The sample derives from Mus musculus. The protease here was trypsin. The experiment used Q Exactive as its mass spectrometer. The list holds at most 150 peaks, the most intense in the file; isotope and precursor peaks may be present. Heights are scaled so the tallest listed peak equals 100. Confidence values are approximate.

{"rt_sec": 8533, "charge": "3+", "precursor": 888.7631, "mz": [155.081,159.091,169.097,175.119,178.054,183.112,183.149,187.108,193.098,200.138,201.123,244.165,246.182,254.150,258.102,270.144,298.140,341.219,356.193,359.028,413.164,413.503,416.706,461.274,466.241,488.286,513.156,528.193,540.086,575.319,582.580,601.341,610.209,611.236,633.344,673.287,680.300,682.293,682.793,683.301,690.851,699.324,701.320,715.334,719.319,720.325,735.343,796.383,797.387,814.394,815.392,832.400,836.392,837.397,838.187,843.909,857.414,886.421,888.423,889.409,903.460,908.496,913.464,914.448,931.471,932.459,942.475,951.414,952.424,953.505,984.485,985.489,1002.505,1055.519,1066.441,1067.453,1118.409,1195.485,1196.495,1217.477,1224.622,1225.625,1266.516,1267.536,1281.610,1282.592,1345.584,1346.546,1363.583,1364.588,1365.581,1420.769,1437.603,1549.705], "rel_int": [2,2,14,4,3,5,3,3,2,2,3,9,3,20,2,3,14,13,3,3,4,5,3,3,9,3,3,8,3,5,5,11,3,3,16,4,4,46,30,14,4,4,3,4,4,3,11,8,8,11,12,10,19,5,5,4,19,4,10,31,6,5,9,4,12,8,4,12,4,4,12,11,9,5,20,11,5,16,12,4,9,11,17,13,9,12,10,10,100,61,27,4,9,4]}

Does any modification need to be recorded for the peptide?
Yes, namely carbamidomethylation on C20.

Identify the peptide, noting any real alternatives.
VSTTENSLVALSVPAEDDTC(+57.02)NSQVK 0.99

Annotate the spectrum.
246.182 -> y_2, 461.274 -> y_4, 575.319 -> y_5, 735.343 -> y_6, 836.392 -> y_7, 951.414 -> y_8, 1066.441 -> y_9, 1195.485 -> y_10, 1266.516 -> y_11, 1363.583 -> y_12, 682.293 -> y_12 2+, 1549.705 -> y_14, 187.108 -> b_2, 719.319 -> b_7, 832.400 -> b_8, 931.471 -> b_9, 1002.505 -> b_10, 1345.584 -> y_12-H2O, 1346.546 -> y_12-NH3, 673.287 -> y_12-H2O 2+, 169.097 -> b_2-H2O, 270.144 -> b_3-H2O, 701.320 -> b_7-H2O, 814.394 -> b_8-H2O, 815.392 -> b_8-NH3, 913.464 -> b_9-H2O, 914.448 -> b_9-NH3, 984.485 -> b_10-H2O, 183.112 -> int SL-H2O, 201.123 -> int SL, 298.140 -> int PAE, 413.164 -> int PAED, 528.193 -> int PAEDD, 682.793 -> y_12 2+ M+1, 683.301 -> y_12 2+ M+2, 720.325 -> b_7 M+1, 837.397 -> y_7 M+1, 952.424 -> y_8 M+1, 985.489 -> b_10-H2O M+1, 1067.453 -> y_9 M+1, 1196.495 -> y_10 M+1, 1364.588 -> y_12 M+1, 1365.581 -> y_12 M+2